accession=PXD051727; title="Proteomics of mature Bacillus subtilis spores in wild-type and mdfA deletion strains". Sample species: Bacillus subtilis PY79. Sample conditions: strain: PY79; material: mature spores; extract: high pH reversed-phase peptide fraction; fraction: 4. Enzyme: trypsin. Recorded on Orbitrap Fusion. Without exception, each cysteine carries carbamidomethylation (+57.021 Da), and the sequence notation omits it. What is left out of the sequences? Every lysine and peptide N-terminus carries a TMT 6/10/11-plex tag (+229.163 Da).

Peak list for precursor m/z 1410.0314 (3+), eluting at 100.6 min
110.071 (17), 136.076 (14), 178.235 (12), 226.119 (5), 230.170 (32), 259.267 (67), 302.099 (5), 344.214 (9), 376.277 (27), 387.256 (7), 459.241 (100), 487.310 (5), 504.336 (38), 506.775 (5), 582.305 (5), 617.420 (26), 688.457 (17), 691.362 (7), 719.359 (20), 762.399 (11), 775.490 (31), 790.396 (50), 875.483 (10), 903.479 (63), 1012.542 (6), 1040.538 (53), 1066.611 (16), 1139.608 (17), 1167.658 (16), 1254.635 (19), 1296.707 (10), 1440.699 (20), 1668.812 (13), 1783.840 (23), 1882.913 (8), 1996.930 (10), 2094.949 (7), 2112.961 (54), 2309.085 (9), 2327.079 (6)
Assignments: y1 at 376.277, y2 at 504.336, y3 at 617.420, y4 at 688.457, y5 at 775.490, y7 at 1066.611, y8 at 1167.658, y9 at 1296.707, b1 at 344.214, b2 at 459.241, b4 at 719.359, b5 at 790.396, b6 at 903.479, b7 at 1040.538, b8 at 1139.608, b9 at 1254.635, b11 at 1440.699, b13 at 1668.812, b14 at 1783.840, b15 at 1882.913, b17 at 2112.961, b19 at 2327.079, y2-NH3 at 487.310, b17-H2O at 2094.949, b19-H2O at 2309.085, a4 at 691.362, a5 at 762.399, a6 at 875.483, a7 at 1012.542, internal N[Deamidated]GE at 302.099, internal PYALH at 582.305, immonium H at 110.071, immonium Y at 136.076, tag ion at 230.170
Peptide candidates:
1. NDPYALHVN[Deamidated]GEIDDVDDITAEQLYETYQSAIQK picked at isotope +1 | strong, 90%
Observed mass: 4227.072 Da (M+1 peak) | Order not shown by the fragments: P3-Y4, G10-E11, I12-D13, I18-T19, A20-Y24, Y27-Q28